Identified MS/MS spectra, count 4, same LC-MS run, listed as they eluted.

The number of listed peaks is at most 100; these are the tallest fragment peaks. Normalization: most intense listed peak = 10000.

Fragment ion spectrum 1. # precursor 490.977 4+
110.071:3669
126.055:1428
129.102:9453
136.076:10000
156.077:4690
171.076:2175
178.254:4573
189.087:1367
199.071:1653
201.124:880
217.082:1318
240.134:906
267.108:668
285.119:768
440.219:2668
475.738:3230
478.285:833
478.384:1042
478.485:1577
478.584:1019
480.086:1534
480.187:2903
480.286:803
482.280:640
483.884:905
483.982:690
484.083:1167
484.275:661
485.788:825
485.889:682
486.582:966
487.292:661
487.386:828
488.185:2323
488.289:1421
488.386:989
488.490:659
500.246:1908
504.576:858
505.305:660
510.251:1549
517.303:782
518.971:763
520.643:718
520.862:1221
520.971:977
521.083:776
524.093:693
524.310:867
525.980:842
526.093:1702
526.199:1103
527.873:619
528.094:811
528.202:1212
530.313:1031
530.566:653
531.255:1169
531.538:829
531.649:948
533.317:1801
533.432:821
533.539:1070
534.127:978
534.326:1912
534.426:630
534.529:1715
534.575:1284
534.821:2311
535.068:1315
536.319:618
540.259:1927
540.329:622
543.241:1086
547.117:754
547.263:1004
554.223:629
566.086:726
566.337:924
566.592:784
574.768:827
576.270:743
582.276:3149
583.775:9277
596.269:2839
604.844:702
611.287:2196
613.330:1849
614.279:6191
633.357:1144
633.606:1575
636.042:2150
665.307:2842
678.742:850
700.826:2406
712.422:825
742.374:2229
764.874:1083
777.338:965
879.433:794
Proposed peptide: ESSEKAYSEAHEISKEH
Chance of being right: 99%
Theoretical neutral mass: 1959.8810 Da | Intensity explained: 44% | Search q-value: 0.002 | Species: Homo sapiens
Fragment annotation: 110.071 -> H immonium, 136.076 -> Y immonium, 156.077 -> y1, 189.087 -> a2, 199.071 -> b2-H2O, 201.124 -> internal IS, 217.082 -> b2, 267.108 -> y2-H2O, 285.119 -> y2, 440.219 -> y7(2+), 475.738 -> y8(2+), 500.246 -> y4, 510.251 -> y13(3+), 531.255 -> y9-H2O(2+), 540.259 -> y9(2+), 543.241 -> b5-H2O, 574.768 -> y10-H2O(2+), 582.276 -> y15(3+), 583.775 -> y10(2+), 611.287 -> y16(3+), 613.330 -> y5, 614.279 -> b6-H2O, 665.307 -> y11(2+), 700.826 -> y12(2+), 742.374 -> y6, 764.874 -> y13(2+), 777.338 -> b7-H2O, 879.433 -> y7

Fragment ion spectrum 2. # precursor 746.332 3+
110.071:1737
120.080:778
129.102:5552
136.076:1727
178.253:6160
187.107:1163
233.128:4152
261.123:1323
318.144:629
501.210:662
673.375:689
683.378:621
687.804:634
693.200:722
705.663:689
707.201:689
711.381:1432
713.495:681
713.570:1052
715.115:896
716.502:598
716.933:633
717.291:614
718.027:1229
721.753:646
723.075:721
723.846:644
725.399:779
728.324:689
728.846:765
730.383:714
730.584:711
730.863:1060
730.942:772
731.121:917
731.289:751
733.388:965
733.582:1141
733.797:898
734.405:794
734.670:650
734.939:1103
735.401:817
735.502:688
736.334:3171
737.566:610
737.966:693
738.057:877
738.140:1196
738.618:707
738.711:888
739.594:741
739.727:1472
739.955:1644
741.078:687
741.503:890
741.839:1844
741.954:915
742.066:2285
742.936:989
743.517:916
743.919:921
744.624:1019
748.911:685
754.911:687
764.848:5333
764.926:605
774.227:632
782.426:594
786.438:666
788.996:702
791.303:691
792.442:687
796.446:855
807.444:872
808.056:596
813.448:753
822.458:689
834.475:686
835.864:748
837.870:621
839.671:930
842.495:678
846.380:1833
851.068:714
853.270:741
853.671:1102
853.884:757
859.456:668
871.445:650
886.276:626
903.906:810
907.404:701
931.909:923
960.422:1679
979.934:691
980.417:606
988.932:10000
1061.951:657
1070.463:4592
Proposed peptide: PYGGGNYGPGGSGGSGGYGGRSRY
Chance of being right: 90%
Theoretical neutral mass: 2235.9682 Da | Intensity explained: 32% | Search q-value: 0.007 | Species: Homo sapiens
Fragment annotation: 136.076 -> Y immonium, 233.128 -> a2, 261.123 -> b2, 318.144 -> b3, 687.804 -> y15(2+), 736.334 -> y16(2+), 764.848 -> y17(2+), 837.870 -> y18-NH3(2+), 846.380 -> y18(2+), 931.909 -> y20(2+), 960.422 -> y21(2+), 979.934 -> y22-H2O(2+), 980.417 -> y22-NH3(2+), 988.932 -> y22(2+), 1061.951 -> y23-NH3(2+), 1070.463 -> y23(2+)

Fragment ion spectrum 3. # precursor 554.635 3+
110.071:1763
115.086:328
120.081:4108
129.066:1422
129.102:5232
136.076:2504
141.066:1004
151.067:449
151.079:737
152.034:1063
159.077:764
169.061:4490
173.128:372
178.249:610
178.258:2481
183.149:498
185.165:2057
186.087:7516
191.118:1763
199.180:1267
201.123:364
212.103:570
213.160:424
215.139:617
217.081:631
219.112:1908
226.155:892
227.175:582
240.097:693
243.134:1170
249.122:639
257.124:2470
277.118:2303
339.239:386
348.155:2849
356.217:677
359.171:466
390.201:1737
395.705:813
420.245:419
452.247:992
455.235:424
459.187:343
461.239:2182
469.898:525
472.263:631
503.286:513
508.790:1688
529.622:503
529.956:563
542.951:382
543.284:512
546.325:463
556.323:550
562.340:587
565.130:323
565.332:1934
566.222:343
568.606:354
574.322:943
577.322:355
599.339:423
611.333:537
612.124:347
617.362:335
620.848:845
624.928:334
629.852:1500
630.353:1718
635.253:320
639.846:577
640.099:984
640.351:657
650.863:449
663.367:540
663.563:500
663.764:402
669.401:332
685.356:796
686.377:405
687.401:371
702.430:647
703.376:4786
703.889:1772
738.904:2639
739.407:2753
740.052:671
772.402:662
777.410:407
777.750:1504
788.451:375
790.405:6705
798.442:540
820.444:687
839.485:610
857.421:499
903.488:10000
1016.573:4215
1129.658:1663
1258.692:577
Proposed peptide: GQAFELILSPRSKES
Chance of being right: 99%
Theoretical neutral mass: 1660.8784 Da | Intensity explained: 64% | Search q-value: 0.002 | Species: Homo sapiens
Fragment annotation: 120.081 -> F immonium, 169.061 -> b2-NH3, 173.128 -> internal LS-CO, 186.087 -> b2, 191.118 -> internal AF-CO, 199.180 -> internal LI-CO, 201.123 -> internal LS, 215.139 -> internal EL-CO, 217.081 -> y2-H2O, 219.112 -> internal AF, 227.175 -> internal LI, 240.097 -> b3-NH3, 243.134 -> internal EL, 249.122 -> internal FE-CO, 257.124 -> b3, 277.118 -> internal FE, 348.155 -> internal AFE, 356.217 -> internal ELI, 390.201 -> internal FEL, 395.705 -> y7(2+), 452.247 -> y8(2+), 461.239 -> internal AFEL, 503.286 -> internal FELI, 508.790 -> y9(2+), 556.323 -> y10-H2O(2+), 565.332 -> y10(2+), 620.848 -> y11-H2O(2+), 629.852 -> y11(2+), 630.353 -> y11(2+)+i, 685.356 -> y6-H2O, 703.376 -> y6, 738.904 -> y13(2+), 739.407 -> y13(2+)+i, 790.405 -> y7, 903.488 -> y8, 1016.573 -> y9, 1129.658 -> y10, 1258.692 -> y11

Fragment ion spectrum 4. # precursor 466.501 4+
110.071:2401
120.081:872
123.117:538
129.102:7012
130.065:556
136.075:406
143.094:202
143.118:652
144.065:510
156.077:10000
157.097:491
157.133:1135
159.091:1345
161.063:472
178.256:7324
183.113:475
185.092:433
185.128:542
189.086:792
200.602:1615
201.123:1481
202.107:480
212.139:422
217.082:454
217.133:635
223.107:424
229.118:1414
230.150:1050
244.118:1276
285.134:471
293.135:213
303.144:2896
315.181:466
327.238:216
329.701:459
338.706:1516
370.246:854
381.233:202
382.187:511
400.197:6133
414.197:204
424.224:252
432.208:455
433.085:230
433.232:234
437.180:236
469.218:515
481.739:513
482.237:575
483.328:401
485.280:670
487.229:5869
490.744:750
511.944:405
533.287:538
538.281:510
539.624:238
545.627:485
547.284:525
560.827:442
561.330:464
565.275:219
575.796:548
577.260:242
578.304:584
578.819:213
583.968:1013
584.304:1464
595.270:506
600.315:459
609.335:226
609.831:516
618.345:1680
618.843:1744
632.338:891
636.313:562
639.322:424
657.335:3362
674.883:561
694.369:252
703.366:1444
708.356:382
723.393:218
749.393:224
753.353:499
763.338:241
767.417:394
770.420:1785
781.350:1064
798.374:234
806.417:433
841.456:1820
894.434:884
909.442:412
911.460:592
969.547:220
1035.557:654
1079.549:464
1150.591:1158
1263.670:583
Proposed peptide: IDTKSYWKALGISPFH
Chance of being right: 99%
Theoretical neutral mass: 1861.9727 Da | Intensity explained: 61% | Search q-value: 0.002 | Species: Homo sapiens
Fragment annotation: 110.071 -> H immonium, 120.081 -> F immonium, 136.075 -> Y immonium, 156.077 -> y1, 157.097 -> internal SP-CO, 157.133 -> internal AL-CO, 159.091 -> W immonium, 185.092 -> internal SP, 185.128 -> internal AL, 189.086 -> internal DT-CO, 200.602 -> y3(2+), 201.123 -> a2, 212.139 -> internal TK-H2O, 217.082 -> internal DT, 229.118 -> b2, 230.150 -> internal TK, 244.118 -> y4(2+), 285.134 -> y2-H2O, 303.144 -> y2, 315.181 -> internal WK, 370.246 -> internal KALG, 382.187 -> y3-H2O, 400.197 -> y3, 432.208 -> internal DTKS, 437.180 -> internal SYW, 469.218 -> y4-H2O, 485.280 -> y9(2+), 487.229 -> y4, 511.944 -> y13(3+), 538.281 -> b9-H2O(2+), 545.627 -> y14(3+), 547.284 -> b9(2+), 565.275 -> internal KSYW, 583.968 -> y15(3+), 584.304 -> y15(3+)+i, 600.315 -> y5, 632.338 -> b11(2+), 639.322 -> y6-H2O, 657.335 -> y6, 703.366 -> y12(2+), 708.356 -> b6, 723.393 -> b13-H2O(2+), 767.417 -> y13(2+), 770.420 -> y7, 841.456 -> y8, 894.434 -> b7, 969.547 -> y9, 1263.670 -> b11

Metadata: This one is from Homo sapiens. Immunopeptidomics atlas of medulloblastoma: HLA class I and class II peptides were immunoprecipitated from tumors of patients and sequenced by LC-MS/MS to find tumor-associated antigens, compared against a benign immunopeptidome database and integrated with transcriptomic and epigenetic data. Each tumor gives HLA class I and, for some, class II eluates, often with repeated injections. Sample details: material: brain tumor tissue; clinical group: medulloblastoma; extract: HLA class II immunoprecipitation (Tü39 and L243). No protease digestion was performed before the peptides were measured. Instrument and fragmentation method: Orbitrap Fusion Lumos, HCD.